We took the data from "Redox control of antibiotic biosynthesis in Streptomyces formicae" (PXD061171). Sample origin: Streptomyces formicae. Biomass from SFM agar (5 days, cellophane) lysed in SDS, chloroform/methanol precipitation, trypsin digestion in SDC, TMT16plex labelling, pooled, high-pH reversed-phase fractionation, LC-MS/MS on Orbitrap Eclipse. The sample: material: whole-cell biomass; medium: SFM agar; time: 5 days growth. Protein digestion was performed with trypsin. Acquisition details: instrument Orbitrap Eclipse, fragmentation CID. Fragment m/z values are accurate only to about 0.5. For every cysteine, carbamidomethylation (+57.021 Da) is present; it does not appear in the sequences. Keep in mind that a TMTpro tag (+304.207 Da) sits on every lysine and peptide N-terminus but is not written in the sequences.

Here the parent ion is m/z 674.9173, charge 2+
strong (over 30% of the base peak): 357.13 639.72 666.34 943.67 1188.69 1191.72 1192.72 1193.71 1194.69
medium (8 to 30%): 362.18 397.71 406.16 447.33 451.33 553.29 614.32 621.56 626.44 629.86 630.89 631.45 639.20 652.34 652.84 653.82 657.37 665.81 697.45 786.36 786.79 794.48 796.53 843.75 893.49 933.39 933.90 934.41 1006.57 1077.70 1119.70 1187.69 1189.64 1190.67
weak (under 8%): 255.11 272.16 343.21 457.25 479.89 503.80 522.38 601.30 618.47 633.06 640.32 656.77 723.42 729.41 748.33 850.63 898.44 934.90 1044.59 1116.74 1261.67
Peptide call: TFVAAVLAPR (prob. 99%)
PTMs: only the fixed ones | Elemental formula: C57[13C]7H106N14[15N]2O15 | Monoisotopic mass: 1347.8199 Da | Mass error: +0.1 ppm | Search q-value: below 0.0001 | Precursor neutral mass: 1347.820 Da
What each peak is: {"y2-NH3": 255.11, "y2": 272.16, "y3": 343.21, "b1": 406.16, "b2": 553.29, "y6": 626.44, "b3": 652.34, "precursor-H2O(2+)": 666.34, "y7": 697.45, "b4": 723.42, "b5": 794.48, "y8": 796.53, "b6": 893.49, "y9": 943.67, "b7": 1006.57, "b8": 1077.70}